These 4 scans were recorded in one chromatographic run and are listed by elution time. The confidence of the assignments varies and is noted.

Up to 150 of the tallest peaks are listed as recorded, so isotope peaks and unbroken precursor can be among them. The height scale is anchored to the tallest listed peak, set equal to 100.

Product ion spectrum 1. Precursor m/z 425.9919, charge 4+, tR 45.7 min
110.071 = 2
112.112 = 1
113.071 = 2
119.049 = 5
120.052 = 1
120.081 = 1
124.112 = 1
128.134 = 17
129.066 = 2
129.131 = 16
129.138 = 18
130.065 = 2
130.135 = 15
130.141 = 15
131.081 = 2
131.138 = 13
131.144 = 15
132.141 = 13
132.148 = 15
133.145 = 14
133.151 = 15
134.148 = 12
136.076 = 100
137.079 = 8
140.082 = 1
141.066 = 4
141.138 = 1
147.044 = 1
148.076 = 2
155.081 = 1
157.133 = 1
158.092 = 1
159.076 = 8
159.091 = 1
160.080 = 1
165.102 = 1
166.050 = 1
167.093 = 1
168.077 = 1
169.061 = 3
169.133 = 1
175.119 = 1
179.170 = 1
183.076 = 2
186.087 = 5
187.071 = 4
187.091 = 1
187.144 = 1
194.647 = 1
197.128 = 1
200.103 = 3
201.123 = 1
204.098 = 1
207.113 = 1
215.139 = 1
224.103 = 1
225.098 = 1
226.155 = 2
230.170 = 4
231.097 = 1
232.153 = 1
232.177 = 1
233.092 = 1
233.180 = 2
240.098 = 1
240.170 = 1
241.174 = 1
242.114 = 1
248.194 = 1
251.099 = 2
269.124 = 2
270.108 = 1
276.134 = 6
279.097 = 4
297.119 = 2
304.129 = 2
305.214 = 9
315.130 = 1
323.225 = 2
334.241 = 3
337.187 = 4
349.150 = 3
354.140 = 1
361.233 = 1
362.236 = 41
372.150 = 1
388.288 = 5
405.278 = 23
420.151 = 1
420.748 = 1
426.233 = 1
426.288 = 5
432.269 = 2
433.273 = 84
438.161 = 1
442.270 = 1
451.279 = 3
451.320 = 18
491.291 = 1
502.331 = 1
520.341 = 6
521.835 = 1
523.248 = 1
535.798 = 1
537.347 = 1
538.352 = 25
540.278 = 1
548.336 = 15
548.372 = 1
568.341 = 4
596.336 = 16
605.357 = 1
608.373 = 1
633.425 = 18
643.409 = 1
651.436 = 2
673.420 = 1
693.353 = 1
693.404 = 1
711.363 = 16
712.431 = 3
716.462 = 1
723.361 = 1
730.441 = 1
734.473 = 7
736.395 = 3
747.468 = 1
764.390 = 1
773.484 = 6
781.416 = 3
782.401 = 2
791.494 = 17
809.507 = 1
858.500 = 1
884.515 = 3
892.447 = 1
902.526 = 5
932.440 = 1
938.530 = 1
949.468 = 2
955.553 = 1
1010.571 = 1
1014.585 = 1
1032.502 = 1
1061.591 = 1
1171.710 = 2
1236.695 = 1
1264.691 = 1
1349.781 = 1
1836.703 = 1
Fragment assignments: 451.32 y1 +K[TMTpro], 538.35 y2 +S, 651.44 y3 +L, 734.47 y4 +T[Dehydrated], 791.49 y5 +G, 362.24 b1 +[TMTpro]-G, 433.27 b2 +A, 596.34 b3 +Y, 711.36 b4 +D, 782.40 b5 +A, 520.34 y2-H2O, 633.43 y3-H2O, 716.46 y4-H2O, 773.48 y5-H2O, 902.53 y6-NH3, 451.28 y6-H2O²⁺, 693.35 b4-H2O, 764.39 b5-H2O, 892.45 b6-H2O, 949.47 b7-H2O, 1032.50 b8-H2O, 334.24 a1, 405.28 a2, 568.34 a3, 113.07 int(GT[Dehydrated]-CO), 141.07 int(GT[Dehydrated]), 158.09 int(QG-CO), 159.08 int(DA-CO), 169.13 int(T[Dehydrated]L-CO), 186.09 int(QG), 187.07 int(DA), 197.13 int(T[Dehydrated]L), 200.10 int(AQ), 201.12 int(LS), 269.12 int(QGT[Dehydrated]), 279.10 int(YD), 315.13 int(DAQ), 372.15 int(DAQG), 136.08 immonium Y, 305.21 whole tag, 128.13 reporter, 129.13 reporter, 129.14 reporter, 130.14 reporter, 130.14 reporter, 131.14 reporter, 131.14 reporter, 132.14 reporter, 132.15 reporter, 133.15 reporter, 133.15 reporter, 134.15 reporter, 137.08 immonium Y+i, 160.08 int(DA-CO)+i, 187.09 int(QG)+i
Best hit: [TMTpro]-GAYDAQGT[Dehydrated]LSK[TMTpro], probability 70% / [TMTpro]-GAYDAQGTLS[Dehydrated]K[TMTpro], probability 15%
Localization is not certain.

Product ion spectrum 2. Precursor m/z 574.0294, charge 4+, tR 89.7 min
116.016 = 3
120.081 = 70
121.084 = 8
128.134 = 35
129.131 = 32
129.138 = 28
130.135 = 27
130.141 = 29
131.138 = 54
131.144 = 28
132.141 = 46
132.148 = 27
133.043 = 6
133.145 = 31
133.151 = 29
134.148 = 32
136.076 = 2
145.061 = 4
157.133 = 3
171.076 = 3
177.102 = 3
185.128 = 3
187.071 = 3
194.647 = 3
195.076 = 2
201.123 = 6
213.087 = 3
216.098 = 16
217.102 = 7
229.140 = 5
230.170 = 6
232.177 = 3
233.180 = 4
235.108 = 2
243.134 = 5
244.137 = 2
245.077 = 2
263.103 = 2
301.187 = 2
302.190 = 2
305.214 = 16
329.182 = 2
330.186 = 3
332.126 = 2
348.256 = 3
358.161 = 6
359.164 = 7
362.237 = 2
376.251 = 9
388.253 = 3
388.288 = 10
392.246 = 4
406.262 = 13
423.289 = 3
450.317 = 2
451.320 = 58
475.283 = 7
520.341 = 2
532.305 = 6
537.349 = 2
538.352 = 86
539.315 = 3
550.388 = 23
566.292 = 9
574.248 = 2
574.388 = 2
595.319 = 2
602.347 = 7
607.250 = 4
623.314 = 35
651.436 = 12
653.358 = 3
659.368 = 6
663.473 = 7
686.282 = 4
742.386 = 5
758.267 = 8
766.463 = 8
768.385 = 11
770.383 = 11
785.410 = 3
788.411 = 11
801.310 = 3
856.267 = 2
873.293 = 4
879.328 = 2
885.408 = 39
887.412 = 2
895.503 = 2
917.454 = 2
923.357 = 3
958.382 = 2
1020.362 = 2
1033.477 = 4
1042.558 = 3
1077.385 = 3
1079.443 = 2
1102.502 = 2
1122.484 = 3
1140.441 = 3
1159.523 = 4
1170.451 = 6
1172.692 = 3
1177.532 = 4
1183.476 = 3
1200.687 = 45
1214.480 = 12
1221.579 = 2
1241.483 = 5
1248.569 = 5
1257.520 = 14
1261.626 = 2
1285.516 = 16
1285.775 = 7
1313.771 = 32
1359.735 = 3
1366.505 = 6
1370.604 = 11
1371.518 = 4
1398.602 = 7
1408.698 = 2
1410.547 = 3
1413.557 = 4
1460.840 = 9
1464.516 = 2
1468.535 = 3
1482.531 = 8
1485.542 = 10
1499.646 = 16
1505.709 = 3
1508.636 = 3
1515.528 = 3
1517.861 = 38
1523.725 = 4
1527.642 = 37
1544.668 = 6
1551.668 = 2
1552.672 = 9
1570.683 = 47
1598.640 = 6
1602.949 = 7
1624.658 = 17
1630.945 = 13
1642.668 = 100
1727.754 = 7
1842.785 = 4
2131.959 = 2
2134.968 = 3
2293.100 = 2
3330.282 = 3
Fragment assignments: 451.32 y1 +K[TMTpro], 538.35 y2 +S, 651.44 y3 +I, 766.46 y4 +D, 895.50 y5 +E, 1523.73 y11, 406.26 b1 +[TMTpro]-T, 566.29 b2 +C[Carbamidomethyl], 623.31 b3 +G, 770.38 b4 +F, 923.36 b5 +D[Cation:Ca], 1214.48 b8 +FSG, 1285.52 b9 +A, 1398.60 b10 +L, 1527.64 b11 +E, 1642.67 b12 +D, 1842.79 b14 +IS, 520.34 y2-H2O, 1505.71 y11-H2O, 1624.66 b12-H2O, 595.32 a3, 742.39 a4, 1257.52 a9, 1370.60 a10, 1499.65 a11, 2293.10 precursor, 145.06 int(SG), 157.13 int(AL-CO), 185.13 int(AL), 201.12 int(IS), 216.10 int(SGA), 235.11 int(FS), 243.13 int(LE), 245.08 int(ED), 329.18 int(SGAL), 358.16 int(LED), 120.08 immonium F, 133.04 immonium C(cam), 305.21 whole tag, 128.13 reporter, 129.13 reporter, 129.14 reporter, 130.14 reporter, 130.14 reporter, 131.14 reporter, 131.14 reporter, 132.14 reporter, 132.15 reporter, 133.15 reporter, 133.15 reporter, 134.15 reporter, 121.08 immonium F+i
Best hit: [TMTpro]-TC[Carbamidomethyl]GFDFSGALEDISK[TMTpro] with a calcium ion in place of two protons (+37.947 Da) (unlocalised), probability 90%

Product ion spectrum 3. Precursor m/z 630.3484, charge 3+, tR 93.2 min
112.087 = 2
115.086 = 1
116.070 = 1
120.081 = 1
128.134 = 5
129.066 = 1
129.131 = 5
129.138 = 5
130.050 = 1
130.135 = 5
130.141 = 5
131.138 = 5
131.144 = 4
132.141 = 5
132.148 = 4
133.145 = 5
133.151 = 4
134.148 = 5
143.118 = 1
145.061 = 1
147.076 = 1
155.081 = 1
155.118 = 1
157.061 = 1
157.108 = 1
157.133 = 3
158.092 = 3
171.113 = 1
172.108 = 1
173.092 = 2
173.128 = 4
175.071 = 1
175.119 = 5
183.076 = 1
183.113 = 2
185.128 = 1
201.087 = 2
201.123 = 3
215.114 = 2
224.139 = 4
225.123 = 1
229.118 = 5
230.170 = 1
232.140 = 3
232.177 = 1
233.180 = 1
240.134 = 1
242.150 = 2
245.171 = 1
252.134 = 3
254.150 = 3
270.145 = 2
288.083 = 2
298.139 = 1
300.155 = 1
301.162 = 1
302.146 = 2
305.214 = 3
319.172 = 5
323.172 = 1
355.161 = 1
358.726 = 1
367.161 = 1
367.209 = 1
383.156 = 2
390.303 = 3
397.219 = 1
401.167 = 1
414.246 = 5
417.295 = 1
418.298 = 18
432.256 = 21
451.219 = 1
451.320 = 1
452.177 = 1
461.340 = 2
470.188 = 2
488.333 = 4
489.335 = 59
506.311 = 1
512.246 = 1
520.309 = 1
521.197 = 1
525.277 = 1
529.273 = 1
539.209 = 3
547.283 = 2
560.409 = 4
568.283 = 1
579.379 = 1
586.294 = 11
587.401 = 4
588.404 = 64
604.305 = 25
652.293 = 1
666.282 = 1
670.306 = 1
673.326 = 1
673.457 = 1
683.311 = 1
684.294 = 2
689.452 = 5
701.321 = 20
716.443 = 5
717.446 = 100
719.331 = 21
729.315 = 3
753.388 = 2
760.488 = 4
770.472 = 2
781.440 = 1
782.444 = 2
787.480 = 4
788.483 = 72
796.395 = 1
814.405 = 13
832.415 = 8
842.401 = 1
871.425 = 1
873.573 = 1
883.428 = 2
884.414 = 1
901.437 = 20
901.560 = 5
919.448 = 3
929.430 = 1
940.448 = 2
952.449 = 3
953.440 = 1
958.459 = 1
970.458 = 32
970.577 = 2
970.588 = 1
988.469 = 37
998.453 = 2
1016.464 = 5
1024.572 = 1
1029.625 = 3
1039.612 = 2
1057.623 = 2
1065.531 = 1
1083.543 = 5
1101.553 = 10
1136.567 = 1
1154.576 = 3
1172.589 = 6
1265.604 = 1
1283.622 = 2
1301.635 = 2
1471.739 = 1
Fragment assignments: no ion series assigned
Best hit: not identified

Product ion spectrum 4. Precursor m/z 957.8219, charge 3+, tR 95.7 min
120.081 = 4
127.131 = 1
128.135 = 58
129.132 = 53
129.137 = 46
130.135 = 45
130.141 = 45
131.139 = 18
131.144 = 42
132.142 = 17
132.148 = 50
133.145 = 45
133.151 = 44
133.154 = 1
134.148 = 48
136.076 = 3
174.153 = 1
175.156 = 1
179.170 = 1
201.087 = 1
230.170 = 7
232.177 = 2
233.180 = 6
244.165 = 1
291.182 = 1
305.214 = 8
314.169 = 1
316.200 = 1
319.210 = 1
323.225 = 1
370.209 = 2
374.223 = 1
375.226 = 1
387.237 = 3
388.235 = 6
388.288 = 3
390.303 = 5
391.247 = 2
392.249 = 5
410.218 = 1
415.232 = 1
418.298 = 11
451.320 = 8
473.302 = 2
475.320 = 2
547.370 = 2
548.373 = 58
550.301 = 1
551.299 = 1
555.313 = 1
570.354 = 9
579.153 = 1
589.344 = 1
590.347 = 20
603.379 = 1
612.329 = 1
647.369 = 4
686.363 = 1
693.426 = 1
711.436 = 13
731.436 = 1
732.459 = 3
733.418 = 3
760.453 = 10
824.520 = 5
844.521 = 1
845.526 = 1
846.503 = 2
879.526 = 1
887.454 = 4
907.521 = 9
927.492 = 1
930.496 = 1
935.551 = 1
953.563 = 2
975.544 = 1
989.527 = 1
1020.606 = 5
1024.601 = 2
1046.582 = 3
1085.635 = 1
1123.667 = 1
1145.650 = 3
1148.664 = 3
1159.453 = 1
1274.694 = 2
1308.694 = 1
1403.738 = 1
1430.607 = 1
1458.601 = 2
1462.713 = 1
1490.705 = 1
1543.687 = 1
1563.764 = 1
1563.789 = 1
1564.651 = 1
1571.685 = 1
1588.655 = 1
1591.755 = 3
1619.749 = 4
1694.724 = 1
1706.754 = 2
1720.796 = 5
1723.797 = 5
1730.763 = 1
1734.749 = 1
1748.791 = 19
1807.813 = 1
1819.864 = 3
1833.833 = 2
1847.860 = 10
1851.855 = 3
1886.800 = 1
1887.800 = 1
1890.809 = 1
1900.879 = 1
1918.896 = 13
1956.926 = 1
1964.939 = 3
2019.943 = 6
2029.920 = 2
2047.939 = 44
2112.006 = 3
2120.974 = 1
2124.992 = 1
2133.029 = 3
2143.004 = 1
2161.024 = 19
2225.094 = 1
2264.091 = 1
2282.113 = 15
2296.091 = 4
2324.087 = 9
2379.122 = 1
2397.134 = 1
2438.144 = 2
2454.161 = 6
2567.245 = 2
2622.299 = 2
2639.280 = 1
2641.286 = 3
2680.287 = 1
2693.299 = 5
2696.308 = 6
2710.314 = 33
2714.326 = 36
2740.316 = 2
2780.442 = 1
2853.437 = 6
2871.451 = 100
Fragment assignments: 451.32 y1 +K[TMTpro], 548.37 y2 +P, 711.44 y3 +Y, 824.52 y4 +L, 953.56 y5 +E, 1024.60 y6 +A, 1123.67 y7 +V, 1274.69 y8 +E[Cation:Na], 1403.74 y9 +E, 1563.76 y10 +C[Carbamidomethyl], 1723.80 y11 +C[Carbamidomethyl], 1851.86 y12 +Q, 1964.94 y13 +L, 2112.01 y14 +F, 2225.09 y15 +L, 2282.11 y16 +G, 2397.13 y17 +D, 2454.16 y18 +G, 418.30 b1 +[TMTpro]-L, 475.32 b2 +G, 590.35 b3 +D, 647.37 b4 +G, 760.45 b5 +L, 907.52 b6 +F, 1020.61 b7 +L, 1148.66 b8 +Q, 1308.69 b9 +C[Carbamidomethyl], 1748.79 b12 +C[Carbamidomethyl]EE[Cation:Na], 1847.86 b13 +V, 1918.90 b14 +A, 2047.94 b15 +E, 2161.02 b16 +L, 2324.09 b17 +Y, 693.43 y3-H2O, 935.55 y5-H2O, 1833.83 y12-H2O, 2264.09 y16-H2O, 2379.12 y17-H2O, 1900.88 b14-H2O, 2029.92 b15-H2O, 2143.00 b16-H2O, 390.30 a1, 732.46 a5, 879.53 a6, 1720.80 a12, 1819.86 a13, 2019.94 a15, 2133.03 a16, 2296.09 a17, 2871.45 precursor, 201.09 int(AE), 314.17 int(AEL), 120.08 immonium F, 136.08 immonium Y, 305.21 whole tag, 127.13 reporter, 128.14 reporter, 129.13 reporter, 129.14 reporter, 130.14 reporter, 130.14 reporter, 131.14 reporter, 131.14 reporter, 132.14 reporter, 132.15 reporter, 133.15 reporter, 133.15 reporter, 133.15 reporter, 134.15 reporter
Best hit: [TMTpro]-LGDGLFLQC[Carbamidomethyl]C[Carbamidomethyl]EEVAELYPK[TMTpro] with a sodium ion in place of a proton (+21.982 Da) (unlocalised), probability 90%

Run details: The sample derives from Rattus norvegicus. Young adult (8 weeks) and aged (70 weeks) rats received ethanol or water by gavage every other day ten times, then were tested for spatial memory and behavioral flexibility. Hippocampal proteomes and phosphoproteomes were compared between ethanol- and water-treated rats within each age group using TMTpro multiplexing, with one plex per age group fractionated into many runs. Recorded for this sample: material: hippocampus; time: aged (70 weeks old at start); tmt mix: ethanol gavage and water gavage rats; fraction: 2. The enzyme used for digestion was trypsin. Spectra from Q Exactive HF.